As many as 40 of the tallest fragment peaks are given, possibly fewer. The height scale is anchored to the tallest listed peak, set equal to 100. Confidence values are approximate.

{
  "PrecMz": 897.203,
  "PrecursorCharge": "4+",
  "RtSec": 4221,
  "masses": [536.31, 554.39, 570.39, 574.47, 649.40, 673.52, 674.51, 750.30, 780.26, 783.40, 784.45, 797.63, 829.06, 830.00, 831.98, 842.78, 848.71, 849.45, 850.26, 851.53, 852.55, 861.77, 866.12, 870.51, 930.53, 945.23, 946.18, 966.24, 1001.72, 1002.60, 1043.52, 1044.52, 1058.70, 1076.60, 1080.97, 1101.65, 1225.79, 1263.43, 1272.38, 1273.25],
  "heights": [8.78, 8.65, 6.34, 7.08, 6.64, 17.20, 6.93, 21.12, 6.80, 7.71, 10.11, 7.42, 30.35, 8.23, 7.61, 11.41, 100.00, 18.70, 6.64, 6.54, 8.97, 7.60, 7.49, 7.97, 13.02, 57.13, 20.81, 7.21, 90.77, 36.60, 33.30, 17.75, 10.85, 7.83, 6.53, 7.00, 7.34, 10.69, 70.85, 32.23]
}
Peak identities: y4 at 570.39 | y14 2+ at 829.06 | y16 2+ +MT at 945.23 | y17 2+ +I at 1001.72 | y19 2+ +SI at 1101.65 | y22 2+ +PED at 1272.38 | y22 3+ at 848.71 | b5 at 574.47 | b6 +V at 673.52 | b8 +EQ at 930.53 | b9 +I at 1043.52 | b15 2+ at 849.45 | y15-H2O 2+ at 870.51 | b7-H2O at 784.45 | b6 isotope at 674.51 | b9 isotope at 1044.52
ID: VM(ox)VVEVEQIPEDSIIMTPAQVAQHLLEEHER
Conf.: probable
Modified residues: oxidation on M2; Theoretical neutral mass: 3584.7855 Da; Backbone bonds with an ion: 9 of 30; Precursor neutral mass: 3584.783 Da; Order not shown by the fragments: V1-E5, E7-Q8, P10-D12, S13-I14, M16-T17, P18-E27, E28-R31

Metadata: The sample was obtained from Trypanosoma cruzi Dm28c. Protease used: trypsin. Acquisition was done on LTQ Orbitrap XL ETD. Fragment m/z values are accurate only to about 0.5.